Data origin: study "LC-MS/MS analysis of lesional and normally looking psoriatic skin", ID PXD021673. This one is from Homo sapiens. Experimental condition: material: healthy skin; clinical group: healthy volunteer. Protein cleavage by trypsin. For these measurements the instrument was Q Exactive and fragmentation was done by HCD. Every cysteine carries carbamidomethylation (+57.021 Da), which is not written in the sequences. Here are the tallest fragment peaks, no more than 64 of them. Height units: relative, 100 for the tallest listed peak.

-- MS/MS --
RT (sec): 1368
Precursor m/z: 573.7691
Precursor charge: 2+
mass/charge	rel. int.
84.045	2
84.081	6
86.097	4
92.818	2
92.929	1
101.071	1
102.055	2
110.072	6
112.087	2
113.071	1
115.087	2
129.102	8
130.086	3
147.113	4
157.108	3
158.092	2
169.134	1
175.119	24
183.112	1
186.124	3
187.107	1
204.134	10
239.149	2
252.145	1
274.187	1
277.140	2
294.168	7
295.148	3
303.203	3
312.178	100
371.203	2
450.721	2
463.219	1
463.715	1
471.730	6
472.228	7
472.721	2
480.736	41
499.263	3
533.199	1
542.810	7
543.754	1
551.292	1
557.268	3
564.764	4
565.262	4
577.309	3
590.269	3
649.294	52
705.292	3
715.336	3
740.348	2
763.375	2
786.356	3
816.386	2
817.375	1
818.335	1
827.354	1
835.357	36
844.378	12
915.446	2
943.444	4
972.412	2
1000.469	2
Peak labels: {"y1": 175.119, "y2": 312.178, "y4": 590.269, "y5": 705.292, "y7++": 480.736, "b5": 557.268, "b7": 835.357, "b8": 972.412, "y1-H2O": 157.108, "y1-NH3": 158.092, "y2-H2O": 294.168, "y2-NH3": 295.148, "y7-NH3": 943.444, "y7-H2O++": 471.730, "b7-NH3": 818.335, "prec-H2O++": 564.764, "internal DVR": 371.203, "imm. H": 110.072, "imm. R-NH3": 112.087, "y7-H2O++ iso1": 472.228, "prec-H2O++ iso1": 565.262}
Top candidate: ADVRDYDHR, 99%
PTMs: none
Elemental formula: C47H71N17O17
Precursor mass error: +2.0 ppm
Matched intensity: 60%
Source protein: Protein-lysine 6-oxidase (LOX, P28300)
Location: 252-260
Taxon: Homo sapiens